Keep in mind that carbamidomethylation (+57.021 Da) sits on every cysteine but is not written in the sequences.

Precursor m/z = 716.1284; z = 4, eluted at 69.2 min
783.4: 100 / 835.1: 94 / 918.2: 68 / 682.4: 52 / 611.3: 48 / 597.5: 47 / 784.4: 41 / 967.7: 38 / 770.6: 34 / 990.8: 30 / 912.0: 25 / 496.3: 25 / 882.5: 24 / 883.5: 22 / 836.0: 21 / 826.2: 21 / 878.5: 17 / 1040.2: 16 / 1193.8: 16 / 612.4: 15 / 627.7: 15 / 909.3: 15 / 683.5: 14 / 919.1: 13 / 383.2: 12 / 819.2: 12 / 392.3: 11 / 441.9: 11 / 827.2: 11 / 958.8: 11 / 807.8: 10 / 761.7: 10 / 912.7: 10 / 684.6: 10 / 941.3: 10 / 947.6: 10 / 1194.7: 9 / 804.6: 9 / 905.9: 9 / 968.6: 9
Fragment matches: y3 +HAR = 383.2; y4 +L = 496.3; y5 +D = 611.3; y6 +A = 682.4; y7 +T = 783.4; y7²⁺ = 392.3; y8 +V = 882.5; y11 +PS[+27.9949]V = 1193.8; y11²⁺ = 597.5; y14²⁺ +WVE = 804.6; y23³⁺ = 878.5; y24³⁺ +T = 912.0; b13²⁺ = 770.6; b14²⁺ +E = 835.1; b16²⁺ +PS[+27.9949] = 941.3; b17²⁺ +V = 990.8; b18²⁺ +V = 1040.2; b14-H2O²⁺ = 826.2; y8²⁺ or y12³⁺ = 441.9; y5 13C = 612.4; y6 13C = 683.5; y7 13C = 784.4; y11 13C = 1194.7
Peptide call: KTLVALFTDHQWVEPS[+27.9949]VVTADLHAR, high
Modifications: formylation on S16 | Precursor mass error: -0.9 ppm | Backbone bonds with an ion: 12 of 24 | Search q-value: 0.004 | Measured neutral mass: 2860.484 Da

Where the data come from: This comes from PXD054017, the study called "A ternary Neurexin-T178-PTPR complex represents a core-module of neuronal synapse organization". Organisms in this study: Mus musculus and Rattus norvegicus. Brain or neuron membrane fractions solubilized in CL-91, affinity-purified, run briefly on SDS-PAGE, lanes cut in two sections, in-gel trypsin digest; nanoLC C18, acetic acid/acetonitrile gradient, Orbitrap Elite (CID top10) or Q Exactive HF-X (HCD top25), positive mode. Recorded for this sample: material: brain membrane fraction; treatment: affinity purification with anti-NLGN3; method: Orbitrap Elite, CID top10. Proteins were subjected to digestion with trypsin. The method of fragmentation was CID. Fragments were measured at unit resolution, so match them within 0.5 m/z.